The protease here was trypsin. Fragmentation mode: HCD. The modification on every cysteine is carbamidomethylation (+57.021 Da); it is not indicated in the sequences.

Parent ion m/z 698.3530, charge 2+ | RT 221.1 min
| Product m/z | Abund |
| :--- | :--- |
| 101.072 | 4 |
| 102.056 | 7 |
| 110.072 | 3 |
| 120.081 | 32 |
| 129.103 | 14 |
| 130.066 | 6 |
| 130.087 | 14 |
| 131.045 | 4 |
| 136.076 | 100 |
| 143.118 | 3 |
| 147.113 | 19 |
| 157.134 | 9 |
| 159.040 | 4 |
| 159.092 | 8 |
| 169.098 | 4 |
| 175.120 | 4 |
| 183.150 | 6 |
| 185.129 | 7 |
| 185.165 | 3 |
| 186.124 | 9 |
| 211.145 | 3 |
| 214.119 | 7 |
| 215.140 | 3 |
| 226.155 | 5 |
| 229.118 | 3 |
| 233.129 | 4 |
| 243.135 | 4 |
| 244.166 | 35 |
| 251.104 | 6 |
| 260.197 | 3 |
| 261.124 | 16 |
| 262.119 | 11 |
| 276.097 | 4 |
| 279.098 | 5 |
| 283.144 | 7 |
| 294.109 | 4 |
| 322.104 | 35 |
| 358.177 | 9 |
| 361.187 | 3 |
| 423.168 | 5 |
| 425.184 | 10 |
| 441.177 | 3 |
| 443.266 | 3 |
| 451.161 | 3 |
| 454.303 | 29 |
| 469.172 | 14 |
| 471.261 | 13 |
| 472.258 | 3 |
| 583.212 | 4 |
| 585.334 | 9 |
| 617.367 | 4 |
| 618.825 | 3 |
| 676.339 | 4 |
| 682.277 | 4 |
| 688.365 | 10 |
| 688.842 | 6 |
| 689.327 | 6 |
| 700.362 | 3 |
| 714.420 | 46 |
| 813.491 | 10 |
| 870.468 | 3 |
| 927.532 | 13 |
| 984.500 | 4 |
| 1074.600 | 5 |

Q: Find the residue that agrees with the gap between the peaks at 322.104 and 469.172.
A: The gap equals 147.068 and corresponds to phenylalanine (F), which has a residue mass of 147.068.

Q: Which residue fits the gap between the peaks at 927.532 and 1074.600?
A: Gap: 147.068 | Match: phenylalanine (F) | Residue mass: 147.068

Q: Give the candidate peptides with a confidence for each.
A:
* (carb)-DYFNVPYPLPK (0.99)

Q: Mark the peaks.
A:
- immonium F, 120.081
- y1-H2O, 129.103
- y1-NH3, 130.087
- a1, 131.045
- immonium Y, 136.076
- y1, 147.113
- b1, 159.040
- int(PL-CO), 183.150
- int(NV-CO), 186.124
- int(PL), 211.145
- int(NV), 214.119
- y2-H2O, 226.155
- int(PY-CO), 233.129
- y2, 244.166
- int(PY), 261.124
- int(FN), 262.119
- a2, 294.109
- b2, 322.104
- int(PYP), 358.177
- int(FNV), 361.187
- int(YFN), 425.184
- a3, 441.177
- b3-H2O, 451.161
- y4, 454.303
- b3, 469.172
- int(PYPL), 471.261
- b4, 583.212
- y5, 617.367
- y6, 714.420
- y7, 813.491
- y8, 927.532
- y9, 1074.600

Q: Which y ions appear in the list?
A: y1, y2, y4, y5, y6, y7, y8 and y9.

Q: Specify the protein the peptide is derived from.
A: Puromycin-sensitive aminopeptidase-like protein (NPEPPSL1, A6NEC2), residues 294 to 304 (shared; other genes: 1).